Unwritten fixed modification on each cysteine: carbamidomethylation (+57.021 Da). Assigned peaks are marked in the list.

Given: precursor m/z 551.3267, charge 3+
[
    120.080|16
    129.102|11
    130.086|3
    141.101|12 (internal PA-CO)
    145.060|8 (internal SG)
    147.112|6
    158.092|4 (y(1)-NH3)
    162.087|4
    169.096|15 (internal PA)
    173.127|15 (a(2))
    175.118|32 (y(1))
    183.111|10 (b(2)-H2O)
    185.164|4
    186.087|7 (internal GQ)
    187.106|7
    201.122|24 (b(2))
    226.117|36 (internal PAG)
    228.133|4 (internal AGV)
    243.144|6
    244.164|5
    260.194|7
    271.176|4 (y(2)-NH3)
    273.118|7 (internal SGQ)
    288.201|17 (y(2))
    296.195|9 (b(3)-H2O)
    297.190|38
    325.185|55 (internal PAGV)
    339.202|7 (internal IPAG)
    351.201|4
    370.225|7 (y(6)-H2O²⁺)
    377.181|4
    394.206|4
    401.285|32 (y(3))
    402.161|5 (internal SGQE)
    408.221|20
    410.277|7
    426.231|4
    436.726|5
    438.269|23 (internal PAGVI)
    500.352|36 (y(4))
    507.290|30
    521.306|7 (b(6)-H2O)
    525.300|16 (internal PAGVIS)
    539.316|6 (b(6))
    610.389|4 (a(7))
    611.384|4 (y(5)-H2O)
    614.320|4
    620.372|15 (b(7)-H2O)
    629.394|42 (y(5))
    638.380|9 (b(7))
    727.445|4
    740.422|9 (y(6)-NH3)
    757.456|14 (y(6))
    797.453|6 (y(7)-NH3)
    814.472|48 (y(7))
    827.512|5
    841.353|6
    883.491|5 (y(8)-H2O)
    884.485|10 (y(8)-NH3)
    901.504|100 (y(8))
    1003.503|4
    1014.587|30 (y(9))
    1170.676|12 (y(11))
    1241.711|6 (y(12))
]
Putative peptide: ISIPAGVISGQEVLLR 0.99
Modified residues: none | Monoisotopic mass: 1650.9669 Da | Explained intensity: 77%

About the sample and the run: Protease used: trypsin. The measurements used Orbitrap Exploris 480 as the mass spectrometer and HCD for fragmentation.